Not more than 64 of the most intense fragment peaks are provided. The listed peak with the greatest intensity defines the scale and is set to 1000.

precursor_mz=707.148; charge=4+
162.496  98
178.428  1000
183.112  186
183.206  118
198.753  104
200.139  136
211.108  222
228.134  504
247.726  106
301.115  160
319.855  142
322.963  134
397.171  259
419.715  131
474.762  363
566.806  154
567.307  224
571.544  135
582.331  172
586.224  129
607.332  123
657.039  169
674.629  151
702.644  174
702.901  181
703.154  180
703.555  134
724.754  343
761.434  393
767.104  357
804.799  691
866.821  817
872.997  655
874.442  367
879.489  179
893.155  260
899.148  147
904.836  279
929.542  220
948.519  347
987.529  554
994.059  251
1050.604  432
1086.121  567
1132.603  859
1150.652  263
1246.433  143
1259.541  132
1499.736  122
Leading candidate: LNGEIQALELPQKAEALKLFLEETK
ID confidence: 0.90
Theoretical neutral mass: 2824.5586 Da; Share of listed intensity explained: 46%; Bonds covered: 10 of 24; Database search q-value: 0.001; From protein: Apolipoprotein B-100 (APOB, P04114); Taxon: Homo sapiens
Peaks accounted for: 879.489 (y7), 872.997 (y15²⁺), 582.331 (y15³⁺), 929.542 (y16²⁺), 994.059 (y17²⁺), 1050.604 (y18²⁺), 1086.121 (y19²⁺), 767.104 (y20³⁺), 804.799 (y21³⁺), 866.821 (y23³⁺), 904.836 (y24³⁺), 228.134 (b2), 211.108 (b2-NH3), 397.171 (b4-NH3), 200.139 (a2), 702.644 (prec-H2O⁴⁺), 702.901 (prec-NH3⁴⁺), 301.115 (internal NGE), 703.154 (prec-NH3⁴⁺ iso1)

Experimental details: Source organism: Homo sapiens. Proteolytic enzyme: trypsin. Measured on Orbitrap Fusion Lumos (HCD).